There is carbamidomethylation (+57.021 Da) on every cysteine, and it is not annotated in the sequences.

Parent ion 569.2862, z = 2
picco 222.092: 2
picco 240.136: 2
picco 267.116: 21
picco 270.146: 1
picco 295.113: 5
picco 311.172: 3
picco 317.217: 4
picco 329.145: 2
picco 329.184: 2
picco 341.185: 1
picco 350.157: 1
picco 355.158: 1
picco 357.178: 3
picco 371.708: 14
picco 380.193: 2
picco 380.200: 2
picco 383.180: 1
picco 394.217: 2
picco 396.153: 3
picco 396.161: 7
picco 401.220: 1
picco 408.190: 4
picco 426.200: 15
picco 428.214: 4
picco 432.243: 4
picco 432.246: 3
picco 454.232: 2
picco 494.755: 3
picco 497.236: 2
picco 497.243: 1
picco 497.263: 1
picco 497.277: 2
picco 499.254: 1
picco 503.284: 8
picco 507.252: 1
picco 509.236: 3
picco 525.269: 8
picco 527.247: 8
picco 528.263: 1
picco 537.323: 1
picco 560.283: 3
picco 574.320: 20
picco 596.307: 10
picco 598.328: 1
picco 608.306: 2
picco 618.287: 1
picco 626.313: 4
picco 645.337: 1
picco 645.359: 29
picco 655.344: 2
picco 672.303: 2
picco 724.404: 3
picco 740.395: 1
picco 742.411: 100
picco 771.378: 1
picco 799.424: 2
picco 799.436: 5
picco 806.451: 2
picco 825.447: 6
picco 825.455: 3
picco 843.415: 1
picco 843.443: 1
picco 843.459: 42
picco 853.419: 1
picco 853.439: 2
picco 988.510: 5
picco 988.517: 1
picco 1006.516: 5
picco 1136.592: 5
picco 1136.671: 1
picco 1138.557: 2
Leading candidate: MYTPAAADVAK
Certainty: confident, 99%
Mods: none; Calculated mass: 1136.5536 Da; Cleavages seen: 8 of 10; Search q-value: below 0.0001; Source protein: Elongation factor Ts (tsf, A0A3M7L7Q4); Observed mass: 1136.558 Da; Order taken from the database: V9-K11
Assigned peaks: 240.136 (internal PAA); 267.116 (a2); 270.146 (internal TPA); 295.113 (b2); 311.172 (internal PAAA); 317.217 (y3); 329.145 (internal AAAD); 341.185 (internal TPAA); 357.178 (internal AADV); 371.708 (y8++); 396.161 (b3); 426.200 (internal PAAAD); 432.246 (y4); 494.755 (y10-H2O++); 503.284 (y5); 525.269 (internal PAAADV); 560.283 (prec-H2O++); 574.320 (y6); 645.359 (y7); 724.404 (y8-H2O); 742.411 (y8); 825.447 (y9-H2O); 843.459 (y9); 988.510 (y10-H2O); 1006.516 (y10)

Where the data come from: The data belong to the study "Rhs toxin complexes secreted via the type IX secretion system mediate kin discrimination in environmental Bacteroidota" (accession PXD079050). The sample material stems from Chryseobacterium nematophagum. Recorded for this sample: material: culture supernatant (secreted proteins); time: overnight culture; extract: TCA precipitation. Digestion enzyme: trypsin. The spectra were recorded on timsTOF HT.